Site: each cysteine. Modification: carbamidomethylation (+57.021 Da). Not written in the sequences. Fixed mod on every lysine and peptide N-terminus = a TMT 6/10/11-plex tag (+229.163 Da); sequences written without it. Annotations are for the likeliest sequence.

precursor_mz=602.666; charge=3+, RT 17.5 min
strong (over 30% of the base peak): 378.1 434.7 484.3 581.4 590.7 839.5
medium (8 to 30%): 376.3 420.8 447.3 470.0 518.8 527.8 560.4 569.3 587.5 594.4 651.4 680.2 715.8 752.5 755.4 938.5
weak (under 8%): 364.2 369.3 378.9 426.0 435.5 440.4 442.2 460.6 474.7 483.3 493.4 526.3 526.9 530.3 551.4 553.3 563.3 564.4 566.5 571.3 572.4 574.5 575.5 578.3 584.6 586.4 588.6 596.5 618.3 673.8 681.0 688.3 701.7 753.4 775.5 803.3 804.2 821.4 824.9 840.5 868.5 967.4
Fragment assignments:
376.3,y1 +K
447.3,y2 +A
594.4,y3 +M(ox)
651.4,y4 +G
752.5,y5 +T
839.5,y6 +S
938.5,y7 +V
470.0,y7 2+
618.3,b4
755.4,b5 +H
378.1,b5 2+
868.5,b6 +L
434.7,b6 2+
484.3,b7 2+ +V
527.8,b8 2+ +S
680.2,b11 2+ +TGM(ox)
715.8,b12 2+ +A
518.8,b8-H2O 2+
569.3,b9-H2O 2+
753.4,y5 M+1
840.5,y6 M+1
First choice: TEASHLVSTGM(ox)AK, confident
Intensity explained: 65% | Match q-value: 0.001 | Protein: Uncharacterized protein (Apol8, Q8BZ78) | Order taken from the database: T1-S4

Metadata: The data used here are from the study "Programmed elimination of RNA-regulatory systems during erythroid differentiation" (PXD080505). Organisms in this study: Homo sapiens and Mus musculus. The sample: material: sorted blood reticulocytes; method: TMT multiplexed, SPS-MS3 with FAIMS; fraction: BPRP fraction 07. Proteolytic enzyme: trypsin. Method used for fragmentation: CID. MS2 resolution: low (0.5 m/z tolerance).